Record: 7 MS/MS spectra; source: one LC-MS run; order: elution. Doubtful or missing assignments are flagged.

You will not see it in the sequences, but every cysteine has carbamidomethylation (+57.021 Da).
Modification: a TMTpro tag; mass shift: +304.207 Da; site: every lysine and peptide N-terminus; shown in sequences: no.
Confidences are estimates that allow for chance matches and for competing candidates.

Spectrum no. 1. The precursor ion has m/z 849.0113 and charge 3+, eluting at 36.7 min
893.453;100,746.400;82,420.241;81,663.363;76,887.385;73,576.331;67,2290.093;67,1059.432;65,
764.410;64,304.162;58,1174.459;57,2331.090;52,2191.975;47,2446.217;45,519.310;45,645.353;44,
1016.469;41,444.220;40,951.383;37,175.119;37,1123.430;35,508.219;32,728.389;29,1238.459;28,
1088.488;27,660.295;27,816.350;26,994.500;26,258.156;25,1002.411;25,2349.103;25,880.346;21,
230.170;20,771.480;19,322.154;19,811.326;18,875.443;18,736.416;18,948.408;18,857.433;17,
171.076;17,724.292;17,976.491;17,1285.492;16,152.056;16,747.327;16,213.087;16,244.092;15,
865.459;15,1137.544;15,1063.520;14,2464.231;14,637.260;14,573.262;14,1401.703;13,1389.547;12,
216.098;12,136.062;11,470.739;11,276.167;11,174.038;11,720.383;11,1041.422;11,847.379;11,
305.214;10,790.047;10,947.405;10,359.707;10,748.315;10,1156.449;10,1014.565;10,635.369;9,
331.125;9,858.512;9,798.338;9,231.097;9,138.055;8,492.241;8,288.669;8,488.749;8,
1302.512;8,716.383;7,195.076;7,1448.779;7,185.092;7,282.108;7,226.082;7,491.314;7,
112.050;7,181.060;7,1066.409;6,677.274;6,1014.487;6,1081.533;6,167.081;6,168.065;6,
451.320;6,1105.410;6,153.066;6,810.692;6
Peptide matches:
1. DVGSTETSQDGDAS(ph)SSEGEM(ox)R, 95%
Formula: C88[13C]7H155N26[15N]2O49PS
Calculated monoisotopic mass: 2544.0132 Da
Protein match: PHD finger protein 23 (Phf23, Q8BSN5)
Order not shown by the fragments: Q9-S14, G18-E19
Peak identities:
893.453  b6+
746.400  b5-H2O+
420.241  b1+
663.363  b4+
576.331  b3+
764.410  b5+
519.310  b2+
645.353  b4-H2O+
444.220  y4-CH4SO+
951.383  y9-H3PO4+
175.119  y1+
1123.430  y11-H3PO4+
508.219  y4+
1238.459  y12-H3PO4+
660.295  y6-CH4SO+
816.350  prec-H3PO4+++
994.500  b7+
258.156  y2-CH4SO+
880.346  y8-H3PO4+
322.154  y2+
811.326  y7+
875.443  b6-H2O+
736.416  a5+
724.292  y6+
976.491  b7-H2O+
747.327  y7-CH4SO+
213.087  internal TE-H2O
244.092  internal QD
865.459  a6+
1063.520  b8-H2O+
637.260  y5+
573.262  y5-CH4SO+
216.098  internal SQ
305.214  tag ion
635.369  a4+
331.125  internal SQD
231.097  internal TE
491.314  a2+
1066.409  y10-H3PO4+
1081.533  b8+
153.066  y2-NH3++

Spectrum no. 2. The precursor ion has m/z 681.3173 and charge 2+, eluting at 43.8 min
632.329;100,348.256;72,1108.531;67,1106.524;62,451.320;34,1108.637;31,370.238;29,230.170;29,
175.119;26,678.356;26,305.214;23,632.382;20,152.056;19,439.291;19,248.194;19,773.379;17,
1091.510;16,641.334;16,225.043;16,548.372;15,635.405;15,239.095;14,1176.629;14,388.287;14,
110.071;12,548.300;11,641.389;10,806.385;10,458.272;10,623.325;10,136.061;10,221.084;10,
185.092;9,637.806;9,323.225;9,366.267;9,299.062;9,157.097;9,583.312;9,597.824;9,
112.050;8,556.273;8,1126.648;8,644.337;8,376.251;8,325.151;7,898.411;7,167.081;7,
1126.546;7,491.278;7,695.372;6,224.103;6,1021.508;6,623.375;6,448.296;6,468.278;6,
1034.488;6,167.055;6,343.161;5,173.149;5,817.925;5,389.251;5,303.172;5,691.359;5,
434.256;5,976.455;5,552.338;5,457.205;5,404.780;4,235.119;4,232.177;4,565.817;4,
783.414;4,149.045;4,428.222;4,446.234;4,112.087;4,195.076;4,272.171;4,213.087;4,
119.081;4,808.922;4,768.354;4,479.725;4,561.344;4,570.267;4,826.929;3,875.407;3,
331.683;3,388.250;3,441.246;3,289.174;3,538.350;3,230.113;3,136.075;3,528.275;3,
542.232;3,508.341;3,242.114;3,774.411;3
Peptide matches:
1. ADEADS(ph)TLR, 98%
Formula: C46[13C]7H90N13[15N]2O24P
Calculated monoisotopic mass: 1360.6196 Da
Protein match: Collagen alpha-1(II) chain (Col2a1, P28481)
Order not shown by the fragments: E3-A4, T7-L8
Peak identities:
632.329  prec-H3PO4++
348.256  a1+
175.119  y1+
305.214  tag ion
773.379  y7-H3PO4+
806.385  b5+
458.272  y4-H3PO4+
644.337  y6-H3PO4+
376.251  b1+
491.278  b2+
389.251  y3+
691.359  b4+
976.455  b7-H3PO4+
112.087  R-NH3 immonium
875.407  b6-H3PO4+

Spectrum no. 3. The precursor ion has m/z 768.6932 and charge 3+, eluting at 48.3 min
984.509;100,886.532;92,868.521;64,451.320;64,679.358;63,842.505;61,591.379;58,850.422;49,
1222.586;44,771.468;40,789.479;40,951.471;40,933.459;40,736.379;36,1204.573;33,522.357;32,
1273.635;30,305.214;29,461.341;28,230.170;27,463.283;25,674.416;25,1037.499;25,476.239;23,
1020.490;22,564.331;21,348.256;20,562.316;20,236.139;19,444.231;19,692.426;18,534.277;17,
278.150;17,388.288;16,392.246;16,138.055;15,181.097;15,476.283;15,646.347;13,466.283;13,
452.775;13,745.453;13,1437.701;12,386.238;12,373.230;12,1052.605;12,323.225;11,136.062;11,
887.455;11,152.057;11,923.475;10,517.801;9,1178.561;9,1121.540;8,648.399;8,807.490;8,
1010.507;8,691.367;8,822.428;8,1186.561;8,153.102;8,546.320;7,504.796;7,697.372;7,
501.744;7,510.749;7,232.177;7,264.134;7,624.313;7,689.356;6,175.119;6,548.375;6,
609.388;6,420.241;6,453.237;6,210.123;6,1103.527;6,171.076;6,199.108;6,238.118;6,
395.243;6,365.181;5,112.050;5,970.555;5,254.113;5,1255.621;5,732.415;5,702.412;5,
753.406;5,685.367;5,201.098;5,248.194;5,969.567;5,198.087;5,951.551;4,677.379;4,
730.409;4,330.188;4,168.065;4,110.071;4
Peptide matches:
1. SATDGNTSTT(ph)PPTS(ph)AK, 65%
2. SATDGNTS(ph)TTPPTS(ph)AK, 15%
3. SATDGNTSTT(ph)PPT(ph)SAK, 5%
4. SATDGNTST(ph)TPPTS(ph)AK, 5%
The fragments leave the site open.
Protein match: Cullin-4B (Cul4b, A2A432)
Peak identities (top candidate):
984.509  y6+
886.532  y6-H3PO4+
451.320  y1+
679.358  b4+
591.379  y3-H3PO4+
850.422  b6+
1222.586  b10-H3PO4+
789.479  y5-H3PO4+
951.471  b7+
933.459  b7-H2O+
736.379  b5+
522.357  y2+
305.214  tag ion
463.283  b2+
1020.490  b8-H2O+
564.331  b3+
444.231  y5++
692.426  y4-H3PO4+
534.277  y7-H3PO4++
392.246  b1+
181.097  internal PT-H2O
887.455  y5+
923.475  a7+
1121.540  b9-H2O+
822.428  a6+
546.320  b3-H2O+
689.356  y3+
199.108  internal PT
395.243  y5-H3PO4++
1255.621  y9-H3PO4+

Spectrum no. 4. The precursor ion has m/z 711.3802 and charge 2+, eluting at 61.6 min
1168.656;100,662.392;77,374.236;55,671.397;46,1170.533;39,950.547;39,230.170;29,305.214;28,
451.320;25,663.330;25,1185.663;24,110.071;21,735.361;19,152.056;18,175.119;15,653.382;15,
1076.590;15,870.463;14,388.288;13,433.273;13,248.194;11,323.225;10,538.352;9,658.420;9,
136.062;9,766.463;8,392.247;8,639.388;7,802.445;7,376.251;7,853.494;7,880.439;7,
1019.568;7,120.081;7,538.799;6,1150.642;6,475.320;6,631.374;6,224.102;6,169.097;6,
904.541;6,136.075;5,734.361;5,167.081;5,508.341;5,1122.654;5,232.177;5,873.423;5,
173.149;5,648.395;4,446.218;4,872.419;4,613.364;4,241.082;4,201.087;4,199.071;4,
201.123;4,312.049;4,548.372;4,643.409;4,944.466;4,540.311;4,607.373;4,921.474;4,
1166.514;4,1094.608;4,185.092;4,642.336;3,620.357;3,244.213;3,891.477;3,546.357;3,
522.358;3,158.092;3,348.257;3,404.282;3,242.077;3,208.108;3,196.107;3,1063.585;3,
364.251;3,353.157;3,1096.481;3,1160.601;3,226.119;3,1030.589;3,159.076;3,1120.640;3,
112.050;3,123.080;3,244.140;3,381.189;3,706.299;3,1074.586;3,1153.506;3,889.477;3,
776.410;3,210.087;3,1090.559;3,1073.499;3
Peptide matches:
1. S(ph)PSLDSK, 99%
Formula: C46[13C]14H103N10[15N]4O22P
Calculated monoisotopic mass: 1420.7460 Da
Protein match: Tetraspanin 9 (Tspan9, D3YXN7)
Order not shown by the fragments: none
Peak identities:
662.392  prec-H3PO4++
950.547  y6+
305.214  tag ion
451.320  y1+
653.382  y3+
538.352  y2+
766.463  y4+
853.494  y5+

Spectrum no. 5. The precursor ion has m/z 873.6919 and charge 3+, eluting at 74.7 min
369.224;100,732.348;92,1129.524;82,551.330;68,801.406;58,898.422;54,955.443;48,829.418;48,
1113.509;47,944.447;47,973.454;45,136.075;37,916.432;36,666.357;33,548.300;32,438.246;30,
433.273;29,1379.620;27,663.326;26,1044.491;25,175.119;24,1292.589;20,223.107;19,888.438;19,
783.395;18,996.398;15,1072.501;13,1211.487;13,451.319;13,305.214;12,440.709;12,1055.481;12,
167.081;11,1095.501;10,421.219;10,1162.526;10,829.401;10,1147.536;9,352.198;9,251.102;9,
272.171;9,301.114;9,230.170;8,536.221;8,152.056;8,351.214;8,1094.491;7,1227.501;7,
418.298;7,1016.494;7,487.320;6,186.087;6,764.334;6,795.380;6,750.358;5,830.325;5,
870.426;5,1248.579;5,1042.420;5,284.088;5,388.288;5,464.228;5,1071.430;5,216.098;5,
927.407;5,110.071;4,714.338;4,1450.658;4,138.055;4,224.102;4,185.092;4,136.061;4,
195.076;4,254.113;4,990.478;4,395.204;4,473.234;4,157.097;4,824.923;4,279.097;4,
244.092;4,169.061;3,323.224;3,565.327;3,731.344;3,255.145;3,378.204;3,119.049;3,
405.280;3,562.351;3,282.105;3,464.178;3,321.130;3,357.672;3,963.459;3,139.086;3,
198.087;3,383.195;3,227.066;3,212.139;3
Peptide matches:
1. QDDS(ph)PSGASYGQDYDLS(ph)PPR, 98%
Formula: C98[13C]7H158N26[15N]2O46P2
Calculated monoisotopic mass: 2618.0536 Da
Protein match: Cyclin-dependent kinase 12 (Cdk12, Q14AX6)
Order not shown by the fragments: P5-G7, A8-Y10, G11-Q12, D13-Y14, D15-L16
Peak identities:
369.224  y3+
732.348  b4-H3PO4+
1129.524  y10-H3PO4+
551.330  y5-H3PO4+
829.418  y7-H3PO4+
944.447  y8-H3PO4+
973.454  b7-H3PO4+
136.075  Y immonium
916.432  b6-H3PO4+
666.357  y6-H3PO4+
548.300  b2+
438.246  y4-H3PO4+
433.273  b1+
1379.620  y12-H3PO4+
663.326  b3+
1044.491  b8-H3PO4+
175.119  y1+
1292.589  y11-H3PO4+
223.107  internal SY-CO
996.398  b6-H2O+
1072.501  y9-H3PO4+
1211.487  b9-H2O+
305.214  tag ion
167.081  internal PS-H2O
829.401  b5-H3PO4+
352.198  y3-NH3+
251.102  internal SY
272.171  y2+
301.114  internal GQD
536.221  y4+
351.214  y3-H2O+
1227.501  y10+
186.087  internal GQ
764.334  y6+
830.325  b4+
1042.420  y8+
1071.430  b7+
216.098  internal SGA
1450.658  y13-H3PO4+
185.092  internal PS
157.097  internal PS-CO
279.097  internal DY
244.092  internal QD
255.145  y2-NH3+
405.280  a1+
464.178  internal YGQD
198.087  internal SGA-H2O

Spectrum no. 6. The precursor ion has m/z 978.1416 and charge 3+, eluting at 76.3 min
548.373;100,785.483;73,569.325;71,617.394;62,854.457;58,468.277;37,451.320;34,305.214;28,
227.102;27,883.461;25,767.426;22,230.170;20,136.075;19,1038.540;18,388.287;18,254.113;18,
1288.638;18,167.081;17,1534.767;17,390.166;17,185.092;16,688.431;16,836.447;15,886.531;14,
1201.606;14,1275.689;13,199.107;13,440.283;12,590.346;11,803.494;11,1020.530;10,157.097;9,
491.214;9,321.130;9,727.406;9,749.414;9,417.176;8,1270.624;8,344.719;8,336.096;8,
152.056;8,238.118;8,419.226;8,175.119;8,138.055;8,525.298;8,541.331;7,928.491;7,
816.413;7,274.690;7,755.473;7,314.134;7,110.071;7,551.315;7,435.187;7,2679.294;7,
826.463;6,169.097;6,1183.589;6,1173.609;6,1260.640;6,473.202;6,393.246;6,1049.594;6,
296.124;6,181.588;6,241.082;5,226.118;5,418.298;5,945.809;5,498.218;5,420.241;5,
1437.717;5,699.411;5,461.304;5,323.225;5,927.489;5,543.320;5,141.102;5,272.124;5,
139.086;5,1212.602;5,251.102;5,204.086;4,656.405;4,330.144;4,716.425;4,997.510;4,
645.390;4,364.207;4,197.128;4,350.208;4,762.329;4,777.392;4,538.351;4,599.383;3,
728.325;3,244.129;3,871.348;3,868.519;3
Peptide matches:
1. YTPTSPSYSPSSPEYTPAS(ph)PK, 99%
Formula: C117[13C]14H197N24[15N]4O45P
Calculated monoisotopic mass: 2931.4076 Da
Protein match: DNA-directed RNA polymerase II subunit RPB1 (Polr2a, P08775)
Order not shown by the fragments: P3-T4, P6-S7, P10-T16, P17-S19
Peak identities:
548.373  y2+
785.483  y5-H3PO4+
569.325  b2+
617.394  y3-H3PO4+
854.457  b5+
468.277  b1+
451.320  y1+
305.214  tag ion
227.102  internal PE
883.461  y5+
767.426  b4+
136.075  Y immonium
1038.540  b7+
254.113  internal SPS-H2O
1288.638  b9+
167.081  internal SP-H2O
390.166  internal PEY
185.092  internal SP
688.431  y4-H3PO4+
836.447  b5-H2O+
886.531  y6-H3PO4+
1201.606  b8+
1275.689  y9-H3PO4+
199.107  internal TP
440.283  a1+
1020.530  b7-H2O+
157.097  internal SP-CO
491.214  internal PEYT
749.414  b4-H2O+
1270.624  b9-H2O+
344.719  y4-H3PO4++
336.096  internal PAS(ph)
525.298  y7-H3PO4++
541.331  a2+
274.690  y2++
314.134  internal SPE
551.315  b2-H2O+
435.187  internal SPSY
826.463  a5+
169.097  internal PA
1183.589  b8-H2O+
1173.609  a8+
1260.640  a9+
393.246  y5-H3PO4++
1049.594  y7-H3PO4+
296.124  internal SPE-H2O
498.218  internal PSSPE
141.102  internal PA-CO
272.124  internal SPS
251.102  internal SY

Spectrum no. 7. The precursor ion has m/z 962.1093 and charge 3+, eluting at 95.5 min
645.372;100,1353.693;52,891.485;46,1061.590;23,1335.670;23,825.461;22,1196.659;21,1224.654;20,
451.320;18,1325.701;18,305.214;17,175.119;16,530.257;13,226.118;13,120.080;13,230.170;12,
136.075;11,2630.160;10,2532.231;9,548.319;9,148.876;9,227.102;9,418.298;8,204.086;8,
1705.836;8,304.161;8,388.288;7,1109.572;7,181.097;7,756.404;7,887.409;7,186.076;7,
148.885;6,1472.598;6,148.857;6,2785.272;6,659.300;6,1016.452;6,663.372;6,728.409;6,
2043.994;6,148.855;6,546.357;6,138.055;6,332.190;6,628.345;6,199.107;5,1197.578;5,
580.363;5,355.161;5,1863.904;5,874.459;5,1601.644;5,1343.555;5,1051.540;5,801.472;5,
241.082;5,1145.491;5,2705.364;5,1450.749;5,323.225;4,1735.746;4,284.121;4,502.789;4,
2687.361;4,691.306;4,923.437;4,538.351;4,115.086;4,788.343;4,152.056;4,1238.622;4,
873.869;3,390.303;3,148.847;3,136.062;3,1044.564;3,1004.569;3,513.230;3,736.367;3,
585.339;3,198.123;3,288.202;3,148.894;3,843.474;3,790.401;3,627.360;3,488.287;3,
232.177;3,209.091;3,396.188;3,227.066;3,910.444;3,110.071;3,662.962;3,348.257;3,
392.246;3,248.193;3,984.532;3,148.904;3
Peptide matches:
1. RSDLDLGYEPEGSAS(ph)PT(ph)PPYLR, 75%
2. RSDLDLGYEPEGS(ph)ASPT(ph)PPYLR, 20%
The fragments leave the site open.
Protein match: Axin-1 (Axin1, O35625)
Peak identities (top candidate):
645.372  y5+
1353.693  b9+
891.485  b5+
1061.590  b7+
825.461  y7-H3PO4+
1196.659  a8+
1224.654  b8+
1325.701  a9+
305.214  tag ion
175.119  y1+
136.075  Y immonium
548.319  y4+
227.102  internal EP
1705.836  b13-H2O+
663.372  b3+
728.409  y6-H3PO4+
332.190  b3++
628.345  y5-NH3+
199.107  internal EP-CO
1863.904  b15-H3PO4+
874.459  b5-NH3+
1450.749  b10+
284.121  internal PEG
502.789  b6++
923.437  y7+
1044.564  b7-NH3+
1004.569  b6+
288.202  y2+
790.401  b11++
209.091  internal EP-H2O

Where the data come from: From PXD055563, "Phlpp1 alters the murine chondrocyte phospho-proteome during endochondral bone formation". Origin (species): Mus musculus. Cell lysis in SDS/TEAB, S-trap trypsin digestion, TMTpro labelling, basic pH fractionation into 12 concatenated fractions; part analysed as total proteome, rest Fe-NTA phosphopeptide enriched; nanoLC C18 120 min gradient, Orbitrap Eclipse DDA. Sample conditions: material: chondrocytes; extract: phosphopeptide enriched (Fe-NTA); fraction: 10. The protease here was trypsin.